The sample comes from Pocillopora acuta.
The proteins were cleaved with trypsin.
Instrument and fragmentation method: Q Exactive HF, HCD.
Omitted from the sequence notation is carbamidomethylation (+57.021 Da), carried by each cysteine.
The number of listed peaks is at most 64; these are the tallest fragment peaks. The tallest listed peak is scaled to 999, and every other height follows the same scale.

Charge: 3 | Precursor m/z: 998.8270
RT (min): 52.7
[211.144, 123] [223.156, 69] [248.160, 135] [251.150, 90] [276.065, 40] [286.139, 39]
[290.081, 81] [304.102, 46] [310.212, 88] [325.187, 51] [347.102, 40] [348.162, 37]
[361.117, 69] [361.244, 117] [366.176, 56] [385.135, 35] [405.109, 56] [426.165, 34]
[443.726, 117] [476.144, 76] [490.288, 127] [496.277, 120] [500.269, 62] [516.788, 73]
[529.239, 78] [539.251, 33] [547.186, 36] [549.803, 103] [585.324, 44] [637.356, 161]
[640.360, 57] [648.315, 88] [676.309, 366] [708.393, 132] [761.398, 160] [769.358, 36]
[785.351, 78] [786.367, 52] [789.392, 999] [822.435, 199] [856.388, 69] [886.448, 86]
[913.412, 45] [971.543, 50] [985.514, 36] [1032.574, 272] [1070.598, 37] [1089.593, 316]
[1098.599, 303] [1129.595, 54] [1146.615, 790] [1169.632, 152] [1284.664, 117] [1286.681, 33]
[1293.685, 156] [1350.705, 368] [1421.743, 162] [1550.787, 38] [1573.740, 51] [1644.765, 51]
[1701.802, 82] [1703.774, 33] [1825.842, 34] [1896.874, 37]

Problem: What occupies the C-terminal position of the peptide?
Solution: Lysine, symbol K.

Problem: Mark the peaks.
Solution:
248.16 → y2 +TK
361.24 → y3 +L
490.29 → y4 +E
637.36 → y5 +F
708.39 → y6 +A
822.44 → y7 +N
1032.57 → y9 +PL
516.79 → y9++
1089.59 → y10 +G
1146.62 → y11 +G
1293.69 → y12 +F
1350.71 → y13 +G
1421.74 → y14 +A
1550.79 → y15 +E
1825.84 → y17 +DC
1896.87 → y18 +A
251.15 → b2 +HI
366.18 → b3 +D
529.24 → b4 +Y
676.31 → b5 +F
789.39 → b6 +L
886.45 → b7 +P
443.73 → b7++
500.27 → b8++ +I
1098.60 → b9 +V
549.80 → b9++
1169.63 → b10 +A
585.32 → b10++
1284.66 → b11 +D
1573.74 → b13 +CE
1644.77 → b14 +A
1701.80 → b15 +G
1129.60 → y11-NH3
223.16 → a2
648.32 → a5
761.40 → a6
1070.60 → a9
211.14 → internal-LP
276.07 → internal-DC
286.14 → internal-VAD
290.08 → internal-CE
310.21 → internal-PIV
325.19 → internal-PLN
347.10 → internal-ADC
361.12 → internal-CEA
405.11 → internal-DCE
426.17 → internal-DYF
476.14 → internal-ADCE
496.28 → internal-PIVAD
539.25 → internal-IDYF

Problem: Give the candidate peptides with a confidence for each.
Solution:
- HIDYFLPIVADCEAGFGGPLNAFELTK | 99%

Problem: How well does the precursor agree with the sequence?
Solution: Calc. m/z 998.8284, error -1.4 ppm.

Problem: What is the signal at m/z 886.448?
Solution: m/z 886.448 is identified as b7, representing the first 7 residues (HIDYFLP), charge 1+.

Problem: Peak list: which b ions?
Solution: b2, b3, b4, b5, b6, b7, b8, b9, b10, b11, b13, b14 and b15.